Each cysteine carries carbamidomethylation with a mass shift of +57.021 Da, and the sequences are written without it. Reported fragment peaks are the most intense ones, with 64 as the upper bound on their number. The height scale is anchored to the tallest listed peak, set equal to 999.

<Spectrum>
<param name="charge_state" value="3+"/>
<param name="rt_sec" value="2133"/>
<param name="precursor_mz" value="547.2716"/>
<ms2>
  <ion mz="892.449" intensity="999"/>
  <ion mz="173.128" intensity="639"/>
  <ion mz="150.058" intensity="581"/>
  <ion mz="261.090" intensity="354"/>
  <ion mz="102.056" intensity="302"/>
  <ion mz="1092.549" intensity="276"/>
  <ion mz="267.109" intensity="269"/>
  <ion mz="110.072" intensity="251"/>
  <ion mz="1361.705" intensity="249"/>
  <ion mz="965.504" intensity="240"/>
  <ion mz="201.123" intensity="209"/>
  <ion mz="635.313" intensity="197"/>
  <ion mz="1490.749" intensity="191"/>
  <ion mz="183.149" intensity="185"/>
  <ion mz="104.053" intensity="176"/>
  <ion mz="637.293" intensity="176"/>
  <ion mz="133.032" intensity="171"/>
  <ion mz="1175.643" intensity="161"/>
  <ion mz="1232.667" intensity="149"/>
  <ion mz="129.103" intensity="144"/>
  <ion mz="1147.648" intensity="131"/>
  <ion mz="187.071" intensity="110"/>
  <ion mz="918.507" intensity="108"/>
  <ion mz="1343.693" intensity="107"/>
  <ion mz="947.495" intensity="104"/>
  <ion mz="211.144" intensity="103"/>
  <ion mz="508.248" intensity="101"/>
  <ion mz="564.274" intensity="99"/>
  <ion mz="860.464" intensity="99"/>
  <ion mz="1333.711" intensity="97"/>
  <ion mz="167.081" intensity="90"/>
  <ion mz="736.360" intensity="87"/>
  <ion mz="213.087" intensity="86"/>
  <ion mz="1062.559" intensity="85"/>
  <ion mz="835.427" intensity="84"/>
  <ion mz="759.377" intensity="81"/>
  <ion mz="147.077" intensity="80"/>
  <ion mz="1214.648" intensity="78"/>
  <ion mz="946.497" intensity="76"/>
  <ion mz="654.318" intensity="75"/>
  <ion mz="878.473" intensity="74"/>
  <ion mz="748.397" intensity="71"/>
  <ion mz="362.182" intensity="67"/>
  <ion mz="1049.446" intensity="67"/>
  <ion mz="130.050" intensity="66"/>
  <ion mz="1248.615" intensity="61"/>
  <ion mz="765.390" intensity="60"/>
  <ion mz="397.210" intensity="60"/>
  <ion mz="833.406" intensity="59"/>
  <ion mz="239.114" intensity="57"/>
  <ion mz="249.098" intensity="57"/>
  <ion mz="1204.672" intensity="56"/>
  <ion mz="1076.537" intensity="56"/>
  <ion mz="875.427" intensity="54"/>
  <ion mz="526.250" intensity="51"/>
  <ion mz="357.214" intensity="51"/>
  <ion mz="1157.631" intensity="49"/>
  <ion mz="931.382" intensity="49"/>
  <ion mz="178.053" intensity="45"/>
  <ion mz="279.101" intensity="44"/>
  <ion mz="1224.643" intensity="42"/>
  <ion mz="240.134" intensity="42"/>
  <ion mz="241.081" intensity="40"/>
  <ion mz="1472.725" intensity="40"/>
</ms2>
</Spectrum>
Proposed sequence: HELQEKLSPLGEEM
Posterior probability: 0.99
Mods: none | Elemental formula: C70H114N18O25S | Monoisotopic mass: 1638.7923 Da | Error: +0.4 ppm | Matched intensity: 63% | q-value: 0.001 | Protein: Apolipoprotein A-I (APOA1, P02647) | Organism: Homo sapiens | Neutral mass: 1638.793 Da
Fragment annotation:
102.056 immonium E
104.053 immonium M
110.072 immonium H
150.058 y1
173.128 int(LS-28)
183.149 int(PL-28)
187.071 int(GE)
201.123 int(LS)
211.144 int(PL)
239.114 a2
249.098 b2-18
261.090 y2-18
267.109 b2
279.101 y2
362.182 b3-18
397.210 int(PLGE)
508.248 b4
526.250 int(PLGEE)
637.293 b5
765.390 b6
860.464 b7-18
878.473 b7
947.495 b8-18
965.504 b8
1062.559 b9
1147.648 a10
1157.631 b10-18
1175.643 b10
1204.672 a11
1214.648 b11-18
1232.667 b11
1333.711 a12
1343.693 b12-18
1361.705 b12
1472.725 b13-18
1490.749 b13

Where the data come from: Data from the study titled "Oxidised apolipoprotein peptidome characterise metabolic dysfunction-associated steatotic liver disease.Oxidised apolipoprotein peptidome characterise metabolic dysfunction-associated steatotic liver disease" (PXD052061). Source organism: Homo sapiens. Sample conditions: material: serum. Was there a digestion step? No, the peptides were measured without protease treatment. The spectra were recorded on Q Exactive.